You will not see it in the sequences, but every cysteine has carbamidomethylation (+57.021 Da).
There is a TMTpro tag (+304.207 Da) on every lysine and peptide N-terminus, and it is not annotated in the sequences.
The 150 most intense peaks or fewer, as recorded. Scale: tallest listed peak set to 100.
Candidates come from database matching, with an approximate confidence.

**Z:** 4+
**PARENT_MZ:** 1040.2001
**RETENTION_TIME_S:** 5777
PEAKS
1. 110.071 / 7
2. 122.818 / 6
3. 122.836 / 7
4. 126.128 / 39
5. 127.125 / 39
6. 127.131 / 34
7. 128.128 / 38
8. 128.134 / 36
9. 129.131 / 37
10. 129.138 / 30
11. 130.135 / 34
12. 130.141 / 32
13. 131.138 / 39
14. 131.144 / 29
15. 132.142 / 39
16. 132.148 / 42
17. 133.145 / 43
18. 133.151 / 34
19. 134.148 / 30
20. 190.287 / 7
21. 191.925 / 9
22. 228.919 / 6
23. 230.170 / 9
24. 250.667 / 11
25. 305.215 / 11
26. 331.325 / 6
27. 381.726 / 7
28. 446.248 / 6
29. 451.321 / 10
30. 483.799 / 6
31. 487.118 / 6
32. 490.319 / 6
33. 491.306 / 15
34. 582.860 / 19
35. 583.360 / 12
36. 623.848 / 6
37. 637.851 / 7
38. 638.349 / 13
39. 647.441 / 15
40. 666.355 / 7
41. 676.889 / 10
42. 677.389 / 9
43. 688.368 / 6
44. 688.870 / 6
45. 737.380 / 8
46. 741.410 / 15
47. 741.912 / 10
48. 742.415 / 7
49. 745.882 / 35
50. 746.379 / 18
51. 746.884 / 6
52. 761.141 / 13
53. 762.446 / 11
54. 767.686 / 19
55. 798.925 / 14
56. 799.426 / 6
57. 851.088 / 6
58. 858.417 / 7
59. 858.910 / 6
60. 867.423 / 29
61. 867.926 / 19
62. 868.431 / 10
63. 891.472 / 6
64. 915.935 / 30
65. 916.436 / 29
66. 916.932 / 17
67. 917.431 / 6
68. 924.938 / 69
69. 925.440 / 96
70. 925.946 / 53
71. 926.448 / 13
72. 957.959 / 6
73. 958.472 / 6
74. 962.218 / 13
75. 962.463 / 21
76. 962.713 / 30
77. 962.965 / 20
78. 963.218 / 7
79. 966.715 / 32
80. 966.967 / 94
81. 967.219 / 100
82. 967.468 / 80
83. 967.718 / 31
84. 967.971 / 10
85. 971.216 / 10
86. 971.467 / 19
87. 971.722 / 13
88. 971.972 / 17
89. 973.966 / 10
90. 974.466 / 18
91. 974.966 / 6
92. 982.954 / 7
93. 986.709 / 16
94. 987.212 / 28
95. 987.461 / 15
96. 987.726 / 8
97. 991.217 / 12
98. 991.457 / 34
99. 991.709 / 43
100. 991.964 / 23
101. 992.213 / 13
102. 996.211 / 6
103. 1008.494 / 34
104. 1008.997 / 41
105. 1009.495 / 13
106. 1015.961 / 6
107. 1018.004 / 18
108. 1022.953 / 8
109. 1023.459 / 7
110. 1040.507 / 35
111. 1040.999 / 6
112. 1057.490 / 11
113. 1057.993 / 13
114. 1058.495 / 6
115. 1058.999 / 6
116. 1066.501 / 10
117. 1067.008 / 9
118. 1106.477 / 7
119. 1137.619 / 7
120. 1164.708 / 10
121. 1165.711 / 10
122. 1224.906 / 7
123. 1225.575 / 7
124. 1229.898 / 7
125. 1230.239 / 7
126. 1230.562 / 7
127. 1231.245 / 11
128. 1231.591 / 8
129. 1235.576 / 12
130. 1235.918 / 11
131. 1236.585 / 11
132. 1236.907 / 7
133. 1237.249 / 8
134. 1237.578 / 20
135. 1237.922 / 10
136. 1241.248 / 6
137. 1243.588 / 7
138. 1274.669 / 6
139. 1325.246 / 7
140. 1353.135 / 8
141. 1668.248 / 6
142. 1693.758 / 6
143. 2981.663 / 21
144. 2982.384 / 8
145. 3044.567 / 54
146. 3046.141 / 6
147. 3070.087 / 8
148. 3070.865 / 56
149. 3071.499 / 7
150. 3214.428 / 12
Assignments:
y1 +K	451.321
y3 +PV	647.441
y7	1164.708
y7²⁺	582.860
y9²⁺ +GM	676.889
y10²⁺ +E	741.410
y11²⁺ +D	798.925
b4	762.446
b4²⁺	381.726
b5²⁺ +E	446.248
b7 +VF	1137.619
b8 +H	1274.669
b8²⁺	637.851
b9²⁺ +T	688.368
b10²⁺ +D	745.882
b12²⁺ +QD	867.423
b13²⁺ +D	924.938
y16-H3PO4²⁺	1106.477
b12-H2O²⁺	858.417
b13-H2O²⁺	915.935
immonium H	110.071
intact tag	305.215
reporter ion	126.128
reporter ion	127.125
reporter ion	127.131
reporter ion	128.128
reporter ion	128.134
reporter ion	129.131
reporter ion	129.138
reporter ion	130.135
reporter ion	130.141
reporter ion	131.138
reporter ion	131.144
reporter ion	132.142
reporter ion	132.148
reporter ion	133.145
reporter ion	133.151
reporter ion	134.148
y7²⁺ M+1	583.360
y9²⁺ M+1	677.389
b9²⁺ M+1	688.870
y10²⁺ M+1	741.912
y10²⁺ M+2	742.415
b10²⁺ M+1	746.379
b10²⁺ M+2	746.884
y11²⁺ M+1	799.426
b12²⁺ M+1	867.926
b12²⁺ M+2	868.431
b13-H2O²⁺ M+1	916.436
b13-H2O²⁺ M+2	916.932
b13-H2O²⁺ M+3	917.431
b13²⁺ M+1	925.440
b13²⁺ M+2	925.946
b13²⁺ M+3	926.448
y7 M+1	1165.711
Candidate: SVRDEVFHTDQDDPS[Phospho]S[Phospho]S[Phospho]DDEGMPYTRPVK (95%)
PTMs: phosphorylation on S15, phosphorylation on S16 and phosphorylation on S17
Share of listed intensity explained: 45%
Bond coverage: 14 of 28
Protein's organism: Mus musculus
Neutral mass: 4156.771 Da
Residues the ladder does not order: S1-D4, V6-F7, Q11-D12, P14-D18, G21-M22, P23-R26, P27-V28

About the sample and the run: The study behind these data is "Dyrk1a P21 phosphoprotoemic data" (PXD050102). Organism of origin: Mus musculus. For digestion, trypsin was used. Peptides were fragmented with HCD and the spectra were recorded on Orbitrap Fusion.